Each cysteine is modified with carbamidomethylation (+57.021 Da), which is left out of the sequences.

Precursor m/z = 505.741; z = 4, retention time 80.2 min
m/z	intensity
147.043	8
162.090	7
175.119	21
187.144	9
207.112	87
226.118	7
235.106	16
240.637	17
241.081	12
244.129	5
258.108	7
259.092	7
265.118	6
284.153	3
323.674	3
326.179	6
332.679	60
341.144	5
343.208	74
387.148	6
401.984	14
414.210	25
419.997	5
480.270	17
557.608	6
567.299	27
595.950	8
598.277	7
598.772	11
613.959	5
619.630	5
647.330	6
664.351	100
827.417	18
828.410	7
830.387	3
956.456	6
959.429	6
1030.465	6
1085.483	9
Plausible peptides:
* YADDKTLQEEYPSHPAR	high, 99%
Calculated monoisotopic mass: 2018.9334 Da | Cleavages seen: 10 of 16 | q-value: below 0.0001
Fragment assignments:
175.119 y1
343.208 y3
480.270 y4
240.637 y4²⁺
567.299 y5
284.153 y5²⁺
664.351 y6
332.679 y6²⁺
827.417 y7
414.210 y7²⁺
956.456 y8
557.608 y14³⁺
595.950 y15³⁺
619.630 y16³⁺
235.106 b2
326.179 y3-NH3
647.330 y6-NH3
323.674 y6-H2O²⁺
598.277 y10-H2O²⁺
598.772 y10-NH3²⁺
207.112 a2
241.081 int(EE-H2O)
244.129 int(DK)
258.108 int(QE)
259.092 int(EE)
387.148 int(QEE)

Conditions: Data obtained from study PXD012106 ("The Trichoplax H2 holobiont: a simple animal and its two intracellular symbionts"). The sample analysed here came from Trichoplax sp. H2. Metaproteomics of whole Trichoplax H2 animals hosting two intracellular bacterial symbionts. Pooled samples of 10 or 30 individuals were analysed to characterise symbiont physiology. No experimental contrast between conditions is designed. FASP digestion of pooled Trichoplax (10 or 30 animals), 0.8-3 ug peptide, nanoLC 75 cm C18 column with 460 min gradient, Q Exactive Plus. Sample conditions: material: whole animals. Peptides were produced with trypsin as the protease. Frag. method: HCD.